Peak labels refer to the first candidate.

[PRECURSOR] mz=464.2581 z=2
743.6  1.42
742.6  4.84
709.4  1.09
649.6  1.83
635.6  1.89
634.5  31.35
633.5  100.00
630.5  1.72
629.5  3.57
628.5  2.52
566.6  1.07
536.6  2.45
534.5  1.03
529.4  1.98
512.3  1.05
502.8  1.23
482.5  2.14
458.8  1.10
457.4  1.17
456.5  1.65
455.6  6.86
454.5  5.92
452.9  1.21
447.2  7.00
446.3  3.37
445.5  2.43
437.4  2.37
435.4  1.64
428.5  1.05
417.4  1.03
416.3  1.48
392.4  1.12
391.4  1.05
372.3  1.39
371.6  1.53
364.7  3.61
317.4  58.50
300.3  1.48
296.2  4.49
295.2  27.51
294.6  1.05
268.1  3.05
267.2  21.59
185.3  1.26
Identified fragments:
m/z 437.4: y3 +VYR
m/z 536.6: y4 +V
m/z 633.5: y5 +P
m/z 317.4: y5^2
m/z 295.2: b2 +FF
m/z 267.2: a2
m/z 455.6: precursor-18^2
m/z 634.5: y5 isotope
Best candidate: FFPVVYR, 70%
Observed mass: 926.502 Da

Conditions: The sample comes from Selaginella moellendorffii. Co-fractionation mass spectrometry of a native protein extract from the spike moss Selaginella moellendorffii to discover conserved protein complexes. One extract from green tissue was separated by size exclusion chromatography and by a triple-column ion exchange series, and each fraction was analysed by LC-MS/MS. Experimental condition: run type: fraction series; material: green tissue; extract: native protein extract, size exclusion chromatography; fraction: SEC fraction 04. The digest was prepared with trypsin. Data were collected on Orbitrap Fusion Lumos. The fragment scans are low resolution (about ±0.5 m/z).